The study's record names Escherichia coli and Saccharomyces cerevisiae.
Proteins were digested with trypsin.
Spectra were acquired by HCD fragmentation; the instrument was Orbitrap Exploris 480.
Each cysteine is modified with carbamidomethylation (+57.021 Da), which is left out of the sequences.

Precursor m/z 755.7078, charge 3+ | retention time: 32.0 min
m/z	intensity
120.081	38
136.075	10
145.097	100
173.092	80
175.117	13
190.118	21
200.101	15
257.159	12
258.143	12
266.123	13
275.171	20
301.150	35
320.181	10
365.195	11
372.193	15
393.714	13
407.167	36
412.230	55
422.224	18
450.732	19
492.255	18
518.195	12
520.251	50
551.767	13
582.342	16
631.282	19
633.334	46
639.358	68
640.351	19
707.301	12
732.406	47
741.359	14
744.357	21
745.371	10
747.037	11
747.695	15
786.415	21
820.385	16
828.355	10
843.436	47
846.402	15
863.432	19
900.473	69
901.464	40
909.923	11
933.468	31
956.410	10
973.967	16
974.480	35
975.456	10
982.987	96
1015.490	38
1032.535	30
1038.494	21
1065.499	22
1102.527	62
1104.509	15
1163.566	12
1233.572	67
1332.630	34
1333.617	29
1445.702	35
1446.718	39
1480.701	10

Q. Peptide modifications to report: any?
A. Yes, this peptide carries deamidation on N13.

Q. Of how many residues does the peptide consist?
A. The peptide is 22 residues long.

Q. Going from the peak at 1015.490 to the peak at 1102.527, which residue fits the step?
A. The spacing of 87.037 matches serine (S), whose residue mass is 87.032.

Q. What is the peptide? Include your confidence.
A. TAQPGDHILVMSN[+0.9840]GGFGGIHQK
Probability correct: 99%

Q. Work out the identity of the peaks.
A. 145.097 a2, 982.987 y19^2, 173.092 b2, 900.473 y9, 639.358 y6, 1233.572 y12, 1102.527 y11, 412.230 y3, 520.251 internal-PGDHI, 843.436 y8, 633.334 internal-PGDHIL, 1446.718 y14 M+1, 120.081 immonium F, 1015.490 y10, 407.167 internal-PGDH, 301.150 b3, 974.480 y19-NH3^2, 1445.702 y14, 1332.630 y13, 933.468 b9, 1032.535 b10, 1038.494 y20-NH3^2, 786.415 y7, 275.171 y2, 450.732 y9^2, 422.224 y8^2, 582.342 y5, 973.967 y19-H2O^2, 820.385 b8, 200.101 internal-AQ, 551.767 y11^2, 266.123 internal-HQ, 393.714 y7^2, 1163.566 b11, 258.143 y2-NH3, 707.301 b7, 257.159 y2-H2O, 320.181 y6^2

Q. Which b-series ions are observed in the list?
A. b2, b3, b7, b8, b9, b10 and b11.

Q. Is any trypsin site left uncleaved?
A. Count: 0.